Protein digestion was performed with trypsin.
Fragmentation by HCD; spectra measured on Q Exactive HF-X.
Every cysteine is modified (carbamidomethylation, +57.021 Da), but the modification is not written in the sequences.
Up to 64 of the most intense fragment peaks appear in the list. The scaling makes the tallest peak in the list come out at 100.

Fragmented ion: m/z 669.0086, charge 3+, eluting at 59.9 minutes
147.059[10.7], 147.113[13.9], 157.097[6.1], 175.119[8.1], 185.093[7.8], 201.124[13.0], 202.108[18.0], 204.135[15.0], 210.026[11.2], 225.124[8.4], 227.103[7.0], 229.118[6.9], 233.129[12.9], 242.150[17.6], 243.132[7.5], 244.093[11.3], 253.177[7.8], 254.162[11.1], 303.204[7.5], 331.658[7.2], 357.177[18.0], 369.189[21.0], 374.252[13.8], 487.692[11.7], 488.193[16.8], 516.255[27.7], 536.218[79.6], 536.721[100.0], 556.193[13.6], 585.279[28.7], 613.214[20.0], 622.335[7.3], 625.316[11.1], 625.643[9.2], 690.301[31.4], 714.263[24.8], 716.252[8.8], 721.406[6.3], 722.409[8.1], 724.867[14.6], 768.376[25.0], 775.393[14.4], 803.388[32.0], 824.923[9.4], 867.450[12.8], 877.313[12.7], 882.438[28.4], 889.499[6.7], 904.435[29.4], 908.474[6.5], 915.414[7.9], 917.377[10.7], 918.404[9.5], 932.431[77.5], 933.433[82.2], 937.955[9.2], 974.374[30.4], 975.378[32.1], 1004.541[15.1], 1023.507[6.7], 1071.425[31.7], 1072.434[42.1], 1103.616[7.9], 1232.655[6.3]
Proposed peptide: IQDLSSDELDTLRSEVGK, 99%
Mods: none
Molecular formula: C83H141N23O34
Bonds covered: 8 of 17
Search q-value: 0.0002
Observed mass: 2004.004 Da
Order taken from the database: I1-Q2, S6-L9, D10-E15
Annotated peaks: 147.113 -> y1 | 204.135 -> y2 | 225.124 -> b2-NH3 | 242.150 -> b2 | 303.204 -> y3 | 357.177 -> b3 | 724.867 -> y13²⁺ | 768.376 -> y14²⁺ | 824.923 -> y15²⁺ | 882.438 -> y16²⁺ | 937.955 -> y17-NH3²⁺ | 1004.541 -> y9